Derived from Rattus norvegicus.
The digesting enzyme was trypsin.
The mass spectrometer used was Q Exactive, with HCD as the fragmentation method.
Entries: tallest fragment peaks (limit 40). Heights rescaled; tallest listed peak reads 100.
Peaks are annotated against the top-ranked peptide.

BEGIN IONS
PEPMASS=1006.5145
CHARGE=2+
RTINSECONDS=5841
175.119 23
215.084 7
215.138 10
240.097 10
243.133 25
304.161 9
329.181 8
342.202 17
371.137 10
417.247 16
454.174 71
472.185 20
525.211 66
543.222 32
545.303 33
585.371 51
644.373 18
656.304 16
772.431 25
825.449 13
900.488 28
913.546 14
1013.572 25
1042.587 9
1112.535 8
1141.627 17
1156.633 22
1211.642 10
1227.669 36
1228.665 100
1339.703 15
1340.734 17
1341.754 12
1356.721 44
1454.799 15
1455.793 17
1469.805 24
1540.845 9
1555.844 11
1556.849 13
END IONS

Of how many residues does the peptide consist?
It contains 17 residues.

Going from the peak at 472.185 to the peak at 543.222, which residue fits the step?
The distance between the peaks is 71.037, which fits the residue mass of alanine (A), 71.037.

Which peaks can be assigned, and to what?
m/z 175.12: y1+ +R
m/z 304.16: y2+ +E
m/z 417.25: y3+ +L
m/z 545.30: y4+ +Q
m/z 644.37: y5+ +V
m/z 772.43: y6+ +Q
m/z 900.49: y7+ +Q
m/z 1013.57: y8+ +L
m/z 1141.63: y9+ +Q
m/z 1228.67: y10+ +S
m/z 1356.72: y11+ +Q
m/z 1469.81: y12+ +L
m/z 1540.85: y13+ +A
m/z 240.10: b2+ +(-17.03)-QQ
m/z 371.14: b3+ +M
m/z 472.19: b4+ +T
m/z 543.22: b5+ +A
m/z 656.30: b6+ +L
m/z 1112.54: b10+
m/z 1211.64: y10-NH3+
m/z 1339.70: y11-NH3+
m/z 454.17: b4-H2O+
m/z 525.21: b5-H2O+
m/z 329.18: LQS internal

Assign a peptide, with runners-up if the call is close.
* (-17.03)-QQMTALQSQLQQVQLER: 99%
Apparently also in the isolation window: LEVLTNLANETNIPTVLR (2+), giving b2+ 243.13, b3+ 342.20, y5+ 585.37, y8+ 913.55, y9+ 1042.59, y10+ 1156.63, y11+ 1227.67, y13+ 1454.80, y14+ 1555.84